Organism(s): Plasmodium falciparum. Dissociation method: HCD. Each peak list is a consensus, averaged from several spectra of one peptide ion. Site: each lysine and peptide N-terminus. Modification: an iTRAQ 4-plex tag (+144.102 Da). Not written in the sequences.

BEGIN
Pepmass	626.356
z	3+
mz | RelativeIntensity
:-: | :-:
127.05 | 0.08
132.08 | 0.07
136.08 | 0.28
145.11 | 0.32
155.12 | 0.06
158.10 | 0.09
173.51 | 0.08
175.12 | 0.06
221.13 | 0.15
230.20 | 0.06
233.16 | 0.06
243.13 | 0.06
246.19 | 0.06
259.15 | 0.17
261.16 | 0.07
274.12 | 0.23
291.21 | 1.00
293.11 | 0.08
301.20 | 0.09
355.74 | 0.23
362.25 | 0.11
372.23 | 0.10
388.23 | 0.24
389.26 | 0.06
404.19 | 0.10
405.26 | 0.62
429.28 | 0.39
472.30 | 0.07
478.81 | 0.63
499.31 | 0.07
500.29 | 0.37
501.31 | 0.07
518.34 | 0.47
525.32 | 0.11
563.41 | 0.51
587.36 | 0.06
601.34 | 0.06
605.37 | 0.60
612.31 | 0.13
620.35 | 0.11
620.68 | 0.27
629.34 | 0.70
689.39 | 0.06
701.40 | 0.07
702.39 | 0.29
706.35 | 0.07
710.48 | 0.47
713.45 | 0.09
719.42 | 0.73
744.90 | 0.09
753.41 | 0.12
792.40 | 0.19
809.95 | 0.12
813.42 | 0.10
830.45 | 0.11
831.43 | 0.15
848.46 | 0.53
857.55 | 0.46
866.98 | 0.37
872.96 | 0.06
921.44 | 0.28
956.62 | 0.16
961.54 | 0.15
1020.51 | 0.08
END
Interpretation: NIQEYEVFFKK
Assignment confidence: confident
Also possible: none found
Theoretical neutral mass: 1876.0460 Da | Share of listed intensity explained: 54% | Cleavages seen: 10 of 10 | Order taken from the database: none
Assigned peaks:
mz,ion
291.21,y1
563.41,y2
710.48,y3
355.74,y3++
857.55,y4
429.28,y4++
956.62,y5
478.81,y5++
689.39,y8++
753.41,y9++
809.95,y10++
259.15,b1
372.23,b2
500.29,b3
629.34,b4
792.40,b5
921.44,b6
1020.51,b7
744.90,y9-NH3++
612.31,b4-NH3
472.30,a3
601.34,a4
620.35,precursor-H2O+++
620.68,precursor-NH3+++
293.11,int(EY)
136.08,imm. Y
145.11,cleaved tag